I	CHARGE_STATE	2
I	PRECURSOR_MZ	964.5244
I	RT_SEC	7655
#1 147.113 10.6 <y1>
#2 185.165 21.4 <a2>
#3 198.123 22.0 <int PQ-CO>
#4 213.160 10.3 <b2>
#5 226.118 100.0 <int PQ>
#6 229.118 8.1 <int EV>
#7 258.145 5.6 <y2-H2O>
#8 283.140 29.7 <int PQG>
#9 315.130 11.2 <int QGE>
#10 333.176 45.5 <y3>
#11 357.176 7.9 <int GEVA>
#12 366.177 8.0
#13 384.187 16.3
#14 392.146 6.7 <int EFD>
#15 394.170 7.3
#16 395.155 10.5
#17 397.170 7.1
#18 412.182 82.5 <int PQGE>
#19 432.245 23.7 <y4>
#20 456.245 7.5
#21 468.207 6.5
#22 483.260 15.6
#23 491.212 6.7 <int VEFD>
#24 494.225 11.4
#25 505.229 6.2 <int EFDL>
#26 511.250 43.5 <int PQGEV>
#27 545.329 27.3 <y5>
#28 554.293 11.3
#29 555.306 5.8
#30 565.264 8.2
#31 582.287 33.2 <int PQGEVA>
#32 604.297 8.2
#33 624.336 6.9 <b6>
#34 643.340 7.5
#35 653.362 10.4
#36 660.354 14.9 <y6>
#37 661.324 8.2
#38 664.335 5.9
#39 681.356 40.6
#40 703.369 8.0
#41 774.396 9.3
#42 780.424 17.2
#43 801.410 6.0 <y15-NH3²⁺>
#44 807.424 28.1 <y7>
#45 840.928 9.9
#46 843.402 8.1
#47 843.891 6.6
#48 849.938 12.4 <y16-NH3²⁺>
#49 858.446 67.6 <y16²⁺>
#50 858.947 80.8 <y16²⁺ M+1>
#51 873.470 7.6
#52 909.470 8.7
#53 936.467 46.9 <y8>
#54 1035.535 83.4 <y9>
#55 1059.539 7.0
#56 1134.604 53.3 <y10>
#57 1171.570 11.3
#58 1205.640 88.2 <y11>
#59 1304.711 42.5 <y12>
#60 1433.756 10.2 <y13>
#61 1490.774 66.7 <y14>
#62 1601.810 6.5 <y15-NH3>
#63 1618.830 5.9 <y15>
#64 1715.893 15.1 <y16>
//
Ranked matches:
1) IVPQGEVAVVEFDLVGEK: 99%
Monoisotopic mass: 1927.0302 Da
Error: +2.1 ppm
Explained intensity: 80%
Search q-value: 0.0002
Source protein: enoyl-CoA hydratase (B9G79_09875, A0A1Z3N8R3)
Position in protein: 9-26
Species: Bdellovibrio bacteriovorus

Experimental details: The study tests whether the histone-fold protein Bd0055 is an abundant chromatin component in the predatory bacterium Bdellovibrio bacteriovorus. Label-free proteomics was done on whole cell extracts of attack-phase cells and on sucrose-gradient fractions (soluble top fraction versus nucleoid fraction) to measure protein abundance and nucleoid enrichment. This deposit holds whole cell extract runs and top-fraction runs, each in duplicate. Recorded for this sample: organism: Bdellovibrio bacteriovorus; material: cells; extract: whole cell extract; method: Q Exactive, HCD, 120 min gradient. Enzymatic digestion was performed using trypsin. The data were collected using HCD fragmentation.